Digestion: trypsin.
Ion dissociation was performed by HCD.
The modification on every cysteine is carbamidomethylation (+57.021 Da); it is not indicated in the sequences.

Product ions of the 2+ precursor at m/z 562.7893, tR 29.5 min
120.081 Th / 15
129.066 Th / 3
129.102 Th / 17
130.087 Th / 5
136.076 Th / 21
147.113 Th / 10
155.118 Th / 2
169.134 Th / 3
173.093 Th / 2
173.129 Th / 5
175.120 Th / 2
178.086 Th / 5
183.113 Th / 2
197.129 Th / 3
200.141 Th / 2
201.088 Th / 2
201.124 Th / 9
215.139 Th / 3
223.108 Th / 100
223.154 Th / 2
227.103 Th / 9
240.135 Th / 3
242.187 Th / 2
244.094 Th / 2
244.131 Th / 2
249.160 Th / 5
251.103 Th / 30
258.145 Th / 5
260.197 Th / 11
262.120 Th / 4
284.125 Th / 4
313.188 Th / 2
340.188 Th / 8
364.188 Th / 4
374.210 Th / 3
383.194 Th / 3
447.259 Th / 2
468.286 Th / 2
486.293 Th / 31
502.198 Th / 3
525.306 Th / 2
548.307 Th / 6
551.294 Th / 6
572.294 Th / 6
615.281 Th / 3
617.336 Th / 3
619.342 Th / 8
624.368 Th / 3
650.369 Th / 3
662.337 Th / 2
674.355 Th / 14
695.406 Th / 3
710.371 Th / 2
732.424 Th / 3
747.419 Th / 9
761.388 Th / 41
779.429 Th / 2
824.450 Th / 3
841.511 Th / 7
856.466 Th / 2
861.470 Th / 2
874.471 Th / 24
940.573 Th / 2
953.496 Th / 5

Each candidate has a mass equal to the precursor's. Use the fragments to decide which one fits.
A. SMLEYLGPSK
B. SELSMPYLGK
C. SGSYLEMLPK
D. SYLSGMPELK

D
Number of matched b and y ions: 1 for A, 1 for B, 2 for C and 9 for D.

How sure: 99%
Matched peaks: 129.102 = y1-H2O, 130.087 = y1-NH3, 136.076 = imm Y, 147.113 = y1, 173.129 = int LS-CO, 183.113 = int LS-H2O, 201.124 = int LS, 223.108 = a2, 227.103 = int PE, 240.135 = int LSG-H2O, 242.187 = y2-H2O, 251.103 = b2, 258.145 = int LSG, 260.197 = y2, 340.188 = int PEL, 364.188 = b3, 468.286 = y4-H2O, 486.293 = y4, 617.336 = y5, 674.355 = y6, 761.388 = y7, 856.466 = y8-H2O, 874.471 = y8